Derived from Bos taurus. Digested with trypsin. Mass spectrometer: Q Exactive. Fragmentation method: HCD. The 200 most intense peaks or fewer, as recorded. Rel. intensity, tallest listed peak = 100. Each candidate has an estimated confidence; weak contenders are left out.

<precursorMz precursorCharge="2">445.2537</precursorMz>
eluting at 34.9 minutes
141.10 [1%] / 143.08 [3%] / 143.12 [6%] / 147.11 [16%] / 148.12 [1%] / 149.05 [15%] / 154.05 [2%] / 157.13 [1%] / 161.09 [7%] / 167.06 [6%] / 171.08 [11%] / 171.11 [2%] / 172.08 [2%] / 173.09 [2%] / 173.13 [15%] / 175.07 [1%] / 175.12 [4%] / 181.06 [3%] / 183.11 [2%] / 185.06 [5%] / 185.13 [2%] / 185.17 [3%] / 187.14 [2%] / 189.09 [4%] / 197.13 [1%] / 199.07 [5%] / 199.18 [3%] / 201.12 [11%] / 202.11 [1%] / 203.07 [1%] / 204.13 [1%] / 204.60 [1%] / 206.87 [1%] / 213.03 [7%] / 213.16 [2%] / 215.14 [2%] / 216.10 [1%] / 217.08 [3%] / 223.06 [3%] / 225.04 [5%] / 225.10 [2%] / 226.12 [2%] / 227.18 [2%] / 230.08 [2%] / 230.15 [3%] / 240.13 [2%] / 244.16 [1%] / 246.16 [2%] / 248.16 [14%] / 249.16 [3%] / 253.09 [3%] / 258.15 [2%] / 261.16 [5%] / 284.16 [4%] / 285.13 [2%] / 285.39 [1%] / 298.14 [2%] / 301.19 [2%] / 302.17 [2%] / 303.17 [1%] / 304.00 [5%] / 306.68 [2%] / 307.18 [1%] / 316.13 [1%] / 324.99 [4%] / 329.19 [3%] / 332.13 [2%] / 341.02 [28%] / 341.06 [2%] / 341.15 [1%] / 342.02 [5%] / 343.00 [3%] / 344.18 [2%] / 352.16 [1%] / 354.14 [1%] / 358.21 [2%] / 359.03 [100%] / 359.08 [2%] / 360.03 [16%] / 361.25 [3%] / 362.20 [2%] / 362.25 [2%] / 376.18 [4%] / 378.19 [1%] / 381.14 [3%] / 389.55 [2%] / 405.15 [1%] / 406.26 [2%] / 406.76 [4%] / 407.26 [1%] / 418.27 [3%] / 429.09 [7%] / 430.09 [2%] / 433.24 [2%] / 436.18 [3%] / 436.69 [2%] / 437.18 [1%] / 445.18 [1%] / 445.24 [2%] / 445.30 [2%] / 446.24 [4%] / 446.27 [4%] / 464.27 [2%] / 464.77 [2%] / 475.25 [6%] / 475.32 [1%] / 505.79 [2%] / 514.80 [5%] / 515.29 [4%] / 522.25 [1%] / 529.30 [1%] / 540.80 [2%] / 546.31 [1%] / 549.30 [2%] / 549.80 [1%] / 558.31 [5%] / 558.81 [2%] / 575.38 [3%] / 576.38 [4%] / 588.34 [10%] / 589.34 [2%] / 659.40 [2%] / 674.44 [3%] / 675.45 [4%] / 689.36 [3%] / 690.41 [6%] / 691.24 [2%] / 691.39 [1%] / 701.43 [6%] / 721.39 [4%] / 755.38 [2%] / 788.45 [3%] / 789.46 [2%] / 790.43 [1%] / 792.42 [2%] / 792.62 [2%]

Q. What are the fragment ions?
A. 147.11 = y1, 148.12 = y1 13C, 161.09 = a2, 171.08 = b2-H2O, 172.08 = b2-H2O 13C, 189.09 = b2, 261.16 = y2, 284.16 = b3-H2O, 302.17 = b3, 376.18 = y3, 475.25 = y4, 588.34 = y5, 589.34 = y5 13C, 788.45 = y7

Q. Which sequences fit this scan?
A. TSLLVDNK
P(correct): 0.99

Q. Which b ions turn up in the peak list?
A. b2 and b3.

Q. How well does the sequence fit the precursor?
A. The theoretical m/z is 445.2531, which gives an error of +1.3 ppm.

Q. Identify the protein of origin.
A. TRAF-interacting protein with FHA domain-containing protein A (TIFA, A2VDM0), residues 95 to 102.

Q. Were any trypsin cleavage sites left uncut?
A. Missed sites: 0.